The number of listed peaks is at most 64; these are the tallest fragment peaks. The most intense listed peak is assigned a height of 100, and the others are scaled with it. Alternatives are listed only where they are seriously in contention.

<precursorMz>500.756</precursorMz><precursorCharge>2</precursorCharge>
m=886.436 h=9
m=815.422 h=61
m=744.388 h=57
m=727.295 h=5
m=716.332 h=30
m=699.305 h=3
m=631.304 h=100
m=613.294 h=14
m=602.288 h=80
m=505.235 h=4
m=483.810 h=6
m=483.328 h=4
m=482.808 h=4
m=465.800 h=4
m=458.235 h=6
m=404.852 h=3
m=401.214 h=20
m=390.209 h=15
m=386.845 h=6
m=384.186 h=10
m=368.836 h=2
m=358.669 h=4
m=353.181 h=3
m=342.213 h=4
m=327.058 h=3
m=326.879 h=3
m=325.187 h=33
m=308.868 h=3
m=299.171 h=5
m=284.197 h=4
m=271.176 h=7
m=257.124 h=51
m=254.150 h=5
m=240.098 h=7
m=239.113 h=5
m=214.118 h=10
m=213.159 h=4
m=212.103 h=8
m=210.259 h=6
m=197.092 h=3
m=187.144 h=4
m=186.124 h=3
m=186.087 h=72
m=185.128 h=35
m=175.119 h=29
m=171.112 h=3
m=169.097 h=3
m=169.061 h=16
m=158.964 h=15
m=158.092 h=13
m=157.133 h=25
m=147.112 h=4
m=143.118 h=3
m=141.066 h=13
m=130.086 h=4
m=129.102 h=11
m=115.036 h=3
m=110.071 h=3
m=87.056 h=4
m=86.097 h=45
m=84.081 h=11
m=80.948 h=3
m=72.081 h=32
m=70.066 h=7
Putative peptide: ANALETPER [0.99]
Modifications: none
Elemental formula: C41H69N13O16
Bonds covered: 5 of 8
Organism: Nitrososphaera viennensis
Observed mass: 999.497 Da
Fragment matches: {"70.066": "imm. P", "86.097": "imm. L/I", "87.056": "imm. N", "157.133": "int(AL-CO)", "158.092": "a2", "169.061": "b2-NH3", "175.119": "y1", "185.128": "int(AL)", "186.087": "b2", "239.113": "b3-H2O", "240.098": "b3-NH3", "257.124": "b3", "299.171": "int(NAL)", "353.181": "b4-NH3", "384.186": "y3-NH3", "401.214": "y3", "613.294": "y5-H2O", "631.304": "y5", "744.388": "y6", "815.422": "y7"}

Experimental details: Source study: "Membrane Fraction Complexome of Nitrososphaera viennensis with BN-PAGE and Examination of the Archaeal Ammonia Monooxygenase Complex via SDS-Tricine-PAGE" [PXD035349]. The sample was taken from Nitrososphaera viennensis EN76. Sample conditions: strain: EN76; material: membrane fraction; medium: freshwater medium with ammonium chloride and pyruvate; setting: continuous bioreactor culture; extract: n-dodecyl-beta-D-maltoside solubilised membrane proteins, gel bands. The enzyme used for digestion was trypsin. Source instrument: Q Exactive HF. Where isotope peaks gave a fragment's charge, it was converted to its singly charged m/z.